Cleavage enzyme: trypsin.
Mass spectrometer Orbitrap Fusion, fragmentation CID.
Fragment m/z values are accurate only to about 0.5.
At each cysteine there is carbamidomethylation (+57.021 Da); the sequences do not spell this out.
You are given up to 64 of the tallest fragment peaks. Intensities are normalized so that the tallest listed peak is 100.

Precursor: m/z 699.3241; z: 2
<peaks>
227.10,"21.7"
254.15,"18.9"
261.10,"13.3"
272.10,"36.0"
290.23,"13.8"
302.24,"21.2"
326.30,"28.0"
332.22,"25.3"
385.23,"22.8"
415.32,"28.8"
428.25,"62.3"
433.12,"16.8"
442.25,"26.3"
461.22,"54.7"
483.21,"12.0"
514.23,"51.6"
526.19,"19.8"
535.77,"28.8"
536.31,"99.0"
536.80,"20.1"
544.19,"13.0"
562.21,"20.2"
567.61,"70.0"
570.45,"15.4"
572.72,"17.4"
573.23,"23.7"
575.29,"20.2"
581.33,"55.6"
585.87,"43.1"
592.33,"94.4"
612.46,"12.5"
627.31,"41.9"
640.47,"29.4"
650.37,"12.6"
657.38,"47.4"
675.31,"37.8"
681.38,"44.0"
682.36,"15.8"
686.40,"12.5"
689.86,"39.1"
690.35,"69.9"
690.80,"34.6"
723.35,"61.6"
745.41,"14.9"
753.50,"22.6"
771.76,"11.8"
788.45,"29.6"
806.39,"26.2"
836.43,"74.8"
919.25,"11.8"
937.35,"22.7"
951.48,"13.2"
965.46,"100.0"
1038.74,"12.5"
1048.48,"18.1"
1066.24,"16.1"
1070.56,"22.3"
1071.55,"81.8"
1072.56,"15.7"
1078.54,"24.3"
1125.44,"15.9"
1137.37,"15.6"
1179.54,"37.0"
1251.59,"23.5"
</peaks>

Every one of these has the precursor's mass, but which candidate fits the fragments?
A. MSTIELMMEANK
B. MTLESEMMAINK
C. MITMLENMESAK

A

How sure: very high, 99%
Marked peaks: 261.10 y2, 332.22 y3, 433.12 b4, 461.22 y4, 483.21 y8++, 544.19 b5-H2O, 562.21 b5, 575.29 y5-NH3, 592.33 y5, 657.38 b6-H2O, 675.31 b6, 690.35 p-H2O++, 723.35 y6, 788.45 b7-H2O, 806.39 b7, 836.43 y7, 937.35 b8, 965.46 y8, 1048.48 b9-H2O, 1078.54 y9, 1137.37 b10, 1179.54 y10, 1251.59 b11